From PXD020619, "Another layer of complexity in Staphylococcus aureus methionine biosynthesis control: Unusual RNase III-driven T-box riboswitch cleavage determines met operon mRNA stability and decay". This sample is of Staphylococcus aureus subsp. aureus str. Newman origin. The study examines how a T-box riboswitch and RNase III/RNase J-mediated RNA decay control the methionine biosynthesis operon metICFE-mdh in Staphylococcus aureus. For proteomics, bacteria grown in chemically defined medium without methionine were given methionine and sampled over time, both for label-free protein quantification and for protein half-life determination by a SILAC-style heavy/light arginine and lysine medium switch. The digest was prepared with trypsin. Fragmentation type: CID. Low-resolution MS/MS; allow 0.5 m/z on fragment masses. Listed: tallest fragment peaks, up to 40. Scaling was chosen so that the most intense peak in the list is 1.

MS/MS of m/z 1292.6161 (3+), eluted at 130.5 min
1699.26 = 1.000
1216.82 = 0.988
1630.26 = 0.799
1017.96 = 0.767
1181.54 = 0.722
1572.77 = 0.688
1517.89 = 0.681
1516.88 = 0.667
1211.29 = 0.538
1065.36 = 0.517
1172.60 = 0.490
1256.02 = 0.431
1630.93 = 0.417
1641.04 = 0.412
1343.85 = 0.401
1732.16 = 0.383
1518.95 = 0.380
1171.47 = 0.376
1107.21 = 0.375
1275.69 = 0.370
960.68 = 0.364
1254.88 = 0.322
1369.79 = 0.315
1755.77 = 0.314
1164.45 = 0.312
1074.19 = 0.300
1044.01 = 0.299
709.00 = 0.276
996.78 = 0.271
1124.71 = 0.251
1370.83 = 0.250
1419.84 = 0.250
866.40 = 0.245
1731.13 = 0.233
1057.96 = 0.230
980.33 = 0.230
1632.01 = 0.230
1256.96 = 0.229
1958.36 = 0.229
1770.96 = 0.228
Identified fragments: {"996.78": "y8", "1254.88": "y10", "1369.79": "y11", "1516.88": "y12", "1630.26": "y13", "1731.13": "y14", "866.40": "y14(2+)", "1044.01": "y17(2+)", "1172.60": "y19(2+)", "960.68": "b16(2+)", "1017.96": "b26(3+)", "1370.83": "y11 M+1"}
Rank 1: TEHNHDSQLEINNEEELLTLFDEEGNEVLYR[Label:13C(6)15N(4)]K[Label:13C(6)15N(2)] - 90%
PTMs: a heavy SILAC label on R31 and a heavy SILAC label on K32; Calculated monoisotopic mass: 3874.8252 Da; Precursor error: +0.3 ppm; Matched intensity: 30%; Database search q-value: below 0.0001; Neutral mass: 3874.826 Da; Order not fixed by the main ion series: T1-N13, G25-N26, E27-K32